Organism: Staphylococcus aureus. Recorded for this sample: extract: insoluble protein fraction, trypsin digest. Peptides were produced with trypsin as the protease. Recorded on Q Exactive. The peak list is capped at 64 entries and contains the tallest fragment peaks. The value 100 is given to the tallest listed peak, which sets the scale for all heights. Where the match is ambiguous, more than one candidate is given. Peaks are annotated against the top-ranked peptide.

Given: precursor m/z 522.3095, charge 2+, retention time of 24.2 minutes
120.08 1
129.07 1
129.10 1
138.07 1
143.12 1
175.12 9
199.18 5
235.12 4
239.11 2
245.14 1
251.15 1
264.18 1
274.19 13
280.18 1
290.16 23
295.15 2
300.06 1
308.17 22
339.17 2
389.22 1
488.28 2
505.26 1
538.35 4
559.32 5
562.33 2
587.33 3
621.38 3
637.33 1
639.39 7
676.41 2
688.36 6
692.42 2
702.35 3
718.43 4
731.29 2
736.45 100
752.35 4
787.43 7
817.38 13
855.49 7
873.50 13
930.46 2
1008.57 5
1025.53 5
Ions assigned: 143.12 (a_2), 175.12 (y_1), 235.12 (internal HP), 251.15 (internal LH), 280.18 (a_3), 290.16 (b_3-18), 295.15 (y_2-17), 308.17 (b_3), 538.35 (y_4), 562.33 (internal PTLIH), 621.38 (y_5-18), 639.39 (y_5), 718.43 (y_6-18), 736.45 (y_6), 855.49 (y_7-18), 873.50 (y_7)
Ranking:
#1 GLHPTLIHR (confidence 99%)
Error: +0.8 ppm
Explained intensity: 69%
Bonds covered: 5 of 8
Protein: Coenzyme A disulfide reductase (cdr, Q99VC0)
Protein positions: 171-179
Organism: Staphylococcus aureus
Precursor neutral mass: 1042.604 Da
Order taken from the database: G1-L2, L6-H8